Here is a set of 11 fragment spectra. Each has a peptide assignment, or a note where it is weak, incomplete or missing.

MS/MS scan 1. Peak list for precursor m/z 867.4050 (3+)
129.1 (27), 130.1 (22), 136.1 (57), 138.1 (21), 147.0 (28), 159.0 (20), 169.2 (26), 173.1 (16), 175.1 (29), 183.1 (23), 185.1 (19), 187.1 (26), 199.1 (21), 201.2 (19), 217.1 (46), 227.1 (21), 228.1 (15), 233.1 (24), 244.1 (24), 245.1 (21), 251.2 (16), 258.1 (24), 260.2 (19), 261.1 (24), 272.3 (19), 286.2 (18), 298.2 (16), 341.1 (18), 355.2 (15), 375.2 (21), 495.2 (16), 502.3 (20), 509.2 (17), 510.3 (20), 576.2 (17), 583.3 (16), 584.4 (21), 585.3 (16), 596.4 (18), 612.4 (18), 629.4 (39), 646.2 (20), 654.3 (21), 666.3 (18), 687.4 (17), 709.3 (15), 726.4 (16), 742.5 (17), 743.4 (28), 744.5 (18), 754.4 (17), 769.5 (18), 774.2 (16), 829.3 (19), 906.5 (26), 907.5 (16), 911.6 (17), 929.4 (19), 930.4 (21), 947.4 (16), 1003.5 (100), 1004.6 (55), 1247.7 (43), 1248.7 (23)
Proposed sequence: no confident match

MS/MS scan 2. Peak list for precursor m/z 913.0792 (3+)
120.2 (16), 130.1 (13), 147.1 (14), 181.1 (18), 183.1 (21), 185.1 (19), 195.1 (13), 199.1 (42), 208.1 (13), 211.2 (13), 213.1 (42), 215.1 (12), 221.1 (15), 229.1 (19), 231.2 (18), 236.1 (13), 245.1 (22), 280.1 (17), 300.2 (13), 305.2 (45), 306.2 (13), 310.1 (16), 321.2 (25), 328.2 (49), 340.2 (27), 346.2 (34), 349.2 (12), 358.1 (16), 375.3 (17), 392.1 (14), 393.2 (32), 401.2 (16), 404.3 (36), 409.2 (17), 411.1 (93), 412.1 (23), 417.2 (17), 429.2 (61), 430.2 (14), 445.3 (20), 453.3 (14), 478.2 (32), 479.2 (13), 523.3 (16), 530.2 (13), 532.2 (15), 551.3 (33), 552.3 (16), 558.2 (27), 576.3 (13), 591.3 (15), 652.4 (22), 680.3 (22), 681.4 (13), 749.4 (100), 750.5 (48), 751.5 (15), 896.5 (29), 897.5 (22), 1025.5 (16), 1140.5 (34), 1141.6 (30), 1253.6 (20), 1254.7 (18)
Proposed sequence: (-18.01)-ESETFSDSS(+79.97)PIEIIDEFPTFVSAK
Confidence: 75%
Competing matches: (-18.01)-ESETFSDS(+79.97)SPIEIIDEFPTFVSAK, probability 15%
What each peak is (best match): 749.4 = y7, 411.1 = b4-H2O, 429.2 = b4, 328.2 = b3, 750.5 = y7 M+1, 305.2 = y3, 199.1 = b2, 404.3 = y4, 1140.5 = y10, 551.3 = y5, 1141.6 = y10 M+1, 896.5 = y8, 558.2 = b5-H2O, 412.1 = b4-H2O M+1, 652.4 = y6, 1253.6 = y11, 1254.7 = y11 M+1, 181.1 = b2-H2O, 375.3 = y7 2+, 1025.5 = y9, 120.2 = immonium F, 552.3 = y5 M+1, 401.2 = a4, 310.1 = b3-H2O, 430.2 = b4 M+1, 147.1 = y1, 576.3 = b5, 130.1 = y1-NH3, 300.2 = a3

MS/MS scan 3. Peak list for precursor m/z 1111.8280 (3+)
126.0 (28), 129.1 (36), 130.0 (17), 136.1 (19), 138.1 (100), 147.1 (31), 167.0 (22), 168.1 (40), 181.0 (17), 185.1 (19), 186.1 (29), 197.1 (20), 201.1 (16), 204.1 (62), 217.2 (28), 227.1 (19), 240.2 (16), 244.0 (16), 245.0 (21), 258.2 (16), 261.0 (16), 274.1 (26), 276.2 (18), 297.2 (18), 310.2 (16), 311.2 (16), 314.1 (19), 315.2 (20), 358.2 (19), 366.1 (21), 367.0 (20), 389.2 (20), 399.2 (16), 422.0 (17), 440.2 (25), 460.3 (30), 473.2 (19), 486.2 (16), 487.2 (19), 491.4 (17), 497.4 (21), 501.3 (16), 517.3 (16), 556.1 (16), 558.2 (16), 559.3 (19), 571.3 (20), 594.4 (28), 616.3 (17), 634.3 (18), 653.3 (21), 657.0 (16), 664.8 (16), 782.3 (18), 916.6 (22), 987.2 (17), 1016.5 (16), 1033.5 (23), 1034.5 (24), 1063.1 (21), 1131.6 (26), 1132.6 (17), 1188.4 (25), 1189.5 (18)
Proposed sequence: unidentified

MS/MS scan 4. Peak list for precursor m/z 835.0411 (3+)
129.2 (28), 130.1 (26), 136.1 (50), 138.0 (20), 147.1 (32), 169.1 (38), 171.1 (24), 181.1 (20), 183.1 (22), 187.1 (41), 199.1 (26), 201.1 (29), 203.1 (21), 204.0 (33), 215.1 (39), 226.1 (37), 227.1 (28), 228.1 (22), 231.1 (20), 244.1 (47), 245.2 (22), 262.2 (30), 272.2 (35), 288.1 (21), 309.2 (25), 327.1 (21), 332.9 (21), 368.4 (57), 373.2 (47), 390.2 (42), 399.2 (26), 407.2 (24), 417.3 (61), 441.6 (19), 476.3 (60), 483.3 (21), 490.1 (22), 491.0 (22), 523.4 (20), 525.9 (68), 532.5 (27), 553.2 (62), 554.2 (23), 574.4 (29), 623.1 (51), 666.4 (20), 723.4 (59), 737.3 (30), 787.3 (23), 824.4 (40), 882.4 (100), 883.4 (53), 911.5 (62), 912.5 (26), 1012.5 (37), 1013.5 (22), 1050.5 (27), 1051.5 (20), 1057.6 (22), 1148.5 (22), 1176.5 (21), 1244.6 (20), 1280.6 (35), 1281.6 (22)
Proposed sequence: no peptide assigned

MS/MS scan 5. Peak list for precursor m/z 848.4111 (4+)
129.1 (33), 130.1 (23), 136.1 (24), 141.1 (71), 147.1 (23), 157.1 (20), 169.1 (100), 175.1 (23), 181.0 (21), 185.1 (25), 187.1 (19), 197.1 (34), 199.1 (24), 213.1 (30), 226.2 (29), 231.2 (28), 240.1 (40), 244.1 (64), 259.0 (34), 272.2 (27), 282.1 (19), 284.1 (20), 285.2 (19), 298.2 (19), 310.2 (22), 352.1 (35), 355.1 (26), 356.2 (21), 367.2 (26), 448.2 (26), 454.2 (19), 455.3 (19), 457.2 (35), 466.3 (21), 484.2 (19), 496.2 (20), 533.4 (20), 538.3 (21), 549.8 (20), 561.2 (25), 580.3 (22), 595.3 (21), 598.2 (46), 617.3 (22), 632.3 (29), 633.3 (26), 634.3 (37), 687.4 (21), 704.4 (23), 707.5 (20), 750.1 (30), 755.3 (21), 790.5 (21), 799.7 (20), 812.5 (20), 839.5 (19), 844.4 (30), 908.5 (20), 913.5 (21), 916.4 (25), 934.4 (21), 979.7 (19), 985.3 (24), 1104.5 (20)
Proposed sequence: no peptide assigned

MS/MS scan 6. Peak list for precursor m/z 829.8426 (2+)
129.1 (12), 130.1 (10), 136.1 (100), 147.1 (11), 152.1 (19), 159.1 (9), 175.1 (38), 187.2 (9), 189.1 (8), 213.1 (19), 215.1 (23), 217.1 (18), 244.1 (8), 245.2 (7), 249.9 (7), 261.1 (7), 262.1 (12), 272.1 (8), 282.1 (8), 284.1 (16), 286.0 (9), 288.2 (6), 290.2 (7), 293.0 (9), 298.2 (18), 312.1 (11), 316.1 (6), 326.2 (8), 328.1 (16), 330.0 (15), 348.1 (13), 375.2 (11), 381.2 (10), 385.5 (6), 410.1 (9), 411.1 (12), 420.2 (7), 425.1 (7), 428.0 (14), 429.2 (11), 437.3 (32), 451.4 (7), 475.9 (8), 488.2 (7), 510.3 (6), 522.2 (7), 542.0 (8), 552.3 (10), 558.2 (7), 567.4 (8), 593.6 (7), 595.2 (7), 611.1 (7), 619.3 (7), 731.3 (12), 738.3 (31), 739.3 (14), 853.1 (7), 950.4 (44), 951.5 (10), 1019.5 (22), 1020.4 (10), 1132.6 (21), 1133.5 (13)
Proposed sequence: (+42.01)-AVDTLS(+79.97)PDWDFDR
Confidence: 99%
Competing matches: none close
What each peak is: 950.4 = y7, 175.1 = y1, 437.3 = y3, 738.3 = y5, 1019.5 = y8-H3PO4, 1132.6 = y9-H3PO4, 213.1 = b2, 328.1 = b3, 739.3 = y5 M+1, 1133.5 = y9-H3PO4 M+1, 411.1 = b4-H2O, 429.2 = b4, 1020.4 = y8-H3PO4 M+1, 552.3 = y4, 951.5 = y7 M+1, 159.1 = immonium W, 475.9 = y7 2+, 272.1 = y2-H2O, 290.2 = y2, 420.2 = y3-NH3, 510.3 = y8-H3PO4 2+

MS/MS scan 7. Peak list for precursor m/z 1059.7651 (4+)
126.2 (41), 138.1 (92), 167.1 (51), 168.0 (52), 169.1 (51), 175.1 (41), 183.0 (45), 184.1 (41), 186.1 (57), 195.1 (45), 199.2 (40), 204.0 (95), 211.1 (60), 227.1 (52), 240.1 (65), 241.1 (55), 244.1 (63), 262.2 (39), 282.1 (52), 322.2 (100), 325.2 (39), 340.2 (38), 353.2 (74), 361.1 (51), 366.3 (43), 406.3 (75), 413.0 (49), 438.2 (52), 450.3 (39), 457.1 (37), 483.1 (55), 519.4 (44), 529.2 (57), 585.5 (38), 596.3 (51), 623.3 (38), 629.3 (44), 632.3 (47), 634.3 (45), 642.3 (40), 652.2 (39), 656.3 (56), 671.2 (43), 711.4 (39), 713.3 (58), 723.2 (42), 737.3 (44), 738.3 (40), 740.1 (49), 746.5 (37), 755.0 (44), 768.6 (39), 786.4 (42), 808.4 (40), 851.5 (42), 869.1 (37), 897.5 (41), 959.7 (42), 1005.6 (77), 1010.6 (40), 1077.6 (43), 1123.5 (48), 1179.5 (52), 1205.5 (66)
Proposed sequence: no peptide assigned

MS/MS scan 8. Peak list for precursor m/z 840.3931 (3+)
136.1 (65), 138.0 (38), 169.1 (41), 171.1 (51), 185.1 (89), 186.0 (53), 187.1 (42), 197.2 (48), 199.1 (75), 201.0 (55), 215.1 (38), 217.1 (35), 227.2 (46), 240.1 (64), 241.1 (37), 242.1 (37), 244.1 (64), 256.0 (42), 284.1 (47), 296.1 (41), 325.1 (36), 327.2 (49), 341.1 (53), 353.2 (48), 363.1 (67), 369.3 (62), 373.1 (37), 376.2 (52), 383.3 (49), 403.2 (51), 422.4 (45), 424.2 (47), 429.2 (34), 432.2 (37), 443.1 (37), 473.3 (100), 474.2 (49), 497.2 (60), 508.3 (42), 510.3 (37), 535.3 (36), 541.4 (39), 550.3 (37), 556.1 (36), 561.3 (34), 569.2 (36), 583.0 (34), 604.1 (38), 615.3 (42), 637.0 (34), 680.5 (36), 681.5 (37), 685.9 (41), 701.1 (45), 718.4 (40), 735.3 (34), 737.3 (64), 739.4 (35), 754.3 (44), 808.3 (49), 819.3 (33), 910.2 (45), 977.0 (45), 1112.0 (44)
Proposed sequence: not identified

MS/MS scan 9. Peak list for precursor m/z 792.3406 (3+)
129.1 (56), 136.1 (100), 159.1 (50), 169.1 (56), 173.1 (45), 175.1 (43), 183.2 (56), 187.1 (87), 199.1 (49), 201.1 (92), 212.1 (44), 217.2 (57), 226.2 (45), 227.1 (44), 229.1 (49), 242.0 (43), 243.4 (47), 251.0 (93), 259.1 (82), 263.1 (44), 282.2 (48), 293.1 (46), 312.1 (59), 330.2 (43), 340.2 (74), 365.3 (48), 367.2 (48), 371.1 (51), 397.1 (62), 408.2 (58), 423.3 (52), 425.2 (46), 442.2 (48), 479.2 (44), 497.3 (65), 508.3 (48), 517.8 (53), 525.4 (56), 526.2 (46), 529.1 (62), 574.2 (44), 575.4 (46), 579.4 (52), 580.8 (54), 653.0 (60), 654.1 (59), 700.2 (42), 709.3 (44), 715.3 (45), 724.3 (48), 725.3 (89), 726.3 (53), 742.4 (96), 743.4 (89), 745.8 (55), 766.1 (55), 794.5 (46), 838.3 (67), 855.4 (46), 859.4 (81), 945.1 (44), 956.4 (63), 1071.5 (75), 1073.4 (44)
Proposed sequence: unassigned

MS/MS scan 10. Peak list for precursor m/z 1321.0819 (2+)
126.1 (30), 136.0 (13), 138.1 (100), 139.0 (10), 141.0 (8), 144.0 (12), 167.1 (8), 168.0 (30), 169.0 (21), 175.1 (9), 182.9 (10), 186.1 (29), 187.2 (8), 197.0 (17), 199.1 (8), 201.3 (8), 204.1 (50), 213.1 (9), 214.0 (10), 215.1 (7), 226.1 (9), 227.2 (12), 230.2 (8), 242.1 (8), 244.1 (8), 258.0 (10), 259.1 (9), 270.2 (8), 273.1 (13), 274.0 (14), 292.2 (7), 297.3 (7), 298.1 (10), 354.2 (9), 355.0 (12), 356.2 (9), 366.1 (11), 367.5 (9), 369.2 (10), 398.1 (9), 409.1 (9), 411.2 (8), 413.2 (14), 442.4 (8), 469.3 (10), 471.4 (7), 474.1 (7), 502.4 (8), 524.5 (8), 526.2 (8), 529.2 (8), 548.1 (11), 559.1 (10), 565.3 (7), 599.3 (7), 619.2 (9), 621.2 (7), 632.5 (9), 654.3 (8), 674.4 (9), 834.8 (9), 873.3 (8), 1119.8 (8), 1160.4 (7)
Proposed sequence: no reliable match

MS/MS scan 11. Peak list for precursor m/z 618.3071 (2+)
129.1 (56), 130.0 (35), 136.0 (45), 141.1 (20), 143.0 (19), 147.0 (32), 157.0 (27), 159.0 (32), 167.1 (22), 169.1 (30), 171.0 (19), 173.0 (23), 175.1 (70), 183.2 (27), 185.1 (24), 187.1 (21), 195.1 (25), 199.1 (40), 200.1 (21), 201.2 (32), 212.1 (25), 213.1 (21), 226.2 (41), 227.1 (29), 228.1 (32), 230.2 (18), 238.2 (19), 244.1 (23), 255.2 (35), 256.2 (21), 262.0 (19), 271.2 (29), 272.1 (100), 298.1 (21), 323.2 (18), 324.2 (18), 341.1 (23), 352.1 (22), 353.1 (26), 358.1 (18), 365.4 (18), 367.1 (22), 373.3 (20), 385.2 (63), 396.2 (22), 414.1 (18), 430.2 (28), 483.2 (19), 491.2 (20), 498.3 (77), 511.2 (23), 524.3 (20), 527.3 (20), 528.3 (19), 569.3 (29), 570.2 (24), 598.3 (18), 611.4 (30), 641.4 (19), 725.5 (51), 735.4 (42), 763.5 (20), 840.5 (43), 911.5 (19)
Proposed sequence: unknown

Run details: The sample was prepared from Mus musculus. MS/MS acquired on Orbitrap Fusion Lumos. Low-resolution MS/MS; allow 0.5 m/z on fragment masses.